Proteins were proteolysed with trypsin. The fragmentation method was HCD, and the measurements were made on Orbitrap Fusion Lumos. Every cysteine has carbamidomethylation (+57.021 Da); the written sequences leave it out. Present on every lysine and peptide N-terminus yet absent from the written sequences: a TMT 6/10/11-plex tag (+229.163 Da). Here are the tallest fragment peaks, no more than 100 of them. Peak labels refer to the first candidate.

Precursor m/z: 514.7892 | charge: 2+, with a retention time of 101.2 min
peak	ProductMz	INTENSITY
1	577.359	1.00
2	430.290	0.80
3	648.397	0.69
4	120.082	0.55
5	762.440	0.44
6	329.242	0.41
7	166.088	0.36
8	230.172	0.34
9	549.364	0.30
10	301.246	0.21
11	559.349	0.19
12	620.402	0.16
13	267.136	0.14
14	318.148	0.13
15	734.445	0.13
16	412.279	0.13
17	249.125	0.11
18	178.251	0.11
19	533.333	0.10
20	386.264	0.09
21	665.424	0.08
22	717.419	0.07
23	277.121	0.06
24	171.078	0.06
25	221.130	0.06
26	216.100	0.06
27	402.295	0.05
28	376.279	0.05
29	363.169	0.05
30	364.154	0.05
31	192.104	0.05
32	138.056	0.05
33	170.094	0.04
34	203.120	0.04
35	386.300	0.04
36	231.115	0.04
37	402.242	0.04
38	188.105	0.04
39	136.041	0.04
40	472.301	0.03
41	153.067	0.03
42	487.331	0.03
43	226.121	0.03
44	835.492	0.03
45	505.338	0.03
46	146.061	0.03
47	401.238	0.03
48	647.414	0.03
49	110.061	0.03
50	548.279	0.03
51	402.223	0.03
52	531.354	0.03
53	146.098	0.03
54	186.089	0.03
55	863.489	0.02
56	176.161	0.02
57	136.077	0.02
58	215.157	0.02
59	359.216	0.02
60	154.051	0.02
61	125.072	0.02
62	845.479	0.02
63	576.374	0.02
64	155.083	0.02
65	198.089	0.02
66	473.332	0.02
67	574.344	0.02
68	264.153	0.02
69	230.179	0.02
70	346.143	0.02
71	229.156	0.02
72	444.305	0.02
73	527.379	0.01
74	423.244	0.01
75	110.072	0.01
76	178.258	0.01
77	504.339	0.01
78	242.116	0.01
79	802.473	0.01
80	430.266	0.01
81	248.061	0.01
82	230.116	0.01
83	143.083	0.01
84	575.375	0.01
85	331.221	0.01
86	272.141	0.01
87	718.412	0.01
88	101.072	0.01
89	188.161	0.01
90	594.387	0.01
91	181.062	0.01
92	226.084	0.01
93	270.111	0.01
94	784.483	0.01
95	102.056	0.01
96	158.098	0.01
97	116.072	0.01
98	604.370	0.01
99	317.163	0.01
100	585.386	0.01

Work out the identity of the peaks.
166.088 y1, 267.136 y2, 329.242 b1, 430.290 b2, 577.359 b3, 648.397 b4, 762.440 b5, 863.489 b6, 249.125 y2-H2O, 363.169 y3-H2O, 364.154 y3-NH3, 412.279 b2-H2O, 559.349 b3-H2O, 845.479 b6-H2O, 301.246 a1, 402.295 a2, 549.364 a3, 620.402 a4, 734.445 a5, 835.492 a6, 186.089 internal AN, 188.105 internal NT-CO, 198.089 internal NT-H2O, 216.100 internal NT, 120.082 immonium F, 230.172 intact tag

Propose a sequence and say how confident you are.
* VTFANTF (98%)